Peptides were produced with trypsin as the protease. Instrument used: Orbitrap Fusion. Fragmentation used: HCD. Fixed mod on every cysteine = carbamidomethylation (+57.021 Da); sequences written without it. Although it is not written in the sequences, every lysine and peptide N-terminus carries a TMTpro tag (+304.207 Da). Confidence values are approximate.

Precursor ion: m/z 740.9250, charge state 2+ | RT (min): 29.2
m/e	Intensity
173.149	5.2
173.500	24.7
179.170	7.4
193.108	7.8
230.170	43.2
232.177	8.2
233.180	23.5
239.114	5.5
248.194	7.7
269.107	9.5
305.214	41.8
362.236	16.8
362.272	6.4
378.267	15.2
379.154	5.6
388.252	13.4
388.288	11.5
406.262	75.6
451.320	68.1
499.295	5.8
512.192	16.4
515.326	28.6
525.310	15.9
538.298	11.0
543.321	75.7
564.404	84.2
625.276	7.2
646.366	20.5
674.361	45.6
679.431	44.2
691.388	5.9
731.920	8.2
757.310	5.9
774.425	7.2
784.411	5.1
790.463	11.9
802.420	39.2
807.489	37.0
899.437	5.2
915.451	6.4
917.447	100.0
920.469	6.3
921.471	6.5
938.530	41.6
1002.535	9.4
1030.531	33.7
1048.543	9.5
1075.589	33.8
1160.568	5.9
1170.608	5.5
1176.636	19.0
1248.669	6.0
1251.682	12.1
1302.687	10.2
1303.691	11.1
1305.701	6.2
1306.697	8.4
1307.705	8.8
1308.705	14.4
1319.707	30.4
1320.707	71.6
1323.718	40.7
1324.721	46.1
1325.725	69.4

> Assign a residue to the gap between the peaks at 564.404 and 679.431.
Taking the difference yields 115.027, in agreement with aspartate (D), residue mass 115.027.

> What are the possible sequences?
THMQDLK
Confidence in the match: confident, 99%

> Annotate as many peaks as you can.
y1 451.320 | y2 564.404 | y3 679.431 | y4 807.489 | y5 938.530 | y6 1075.589 | y6(2+) 538.298 | b1 406.262 | b2 543.321 | b3 674.361 | b4 802.420 | b5 917.447 | b6 1030.531 | y4-17 790.463 | b2-18 525.310 | b4-18 784.411 | b5-18 899.437 | a1 378.267 | a2 515.326 | a3 646.366 | a4 774.425 | a6 1002.535 | p-18(2+) 731.920 | int HM 269.107 | int HMQD 512.192 | intact tag 305.214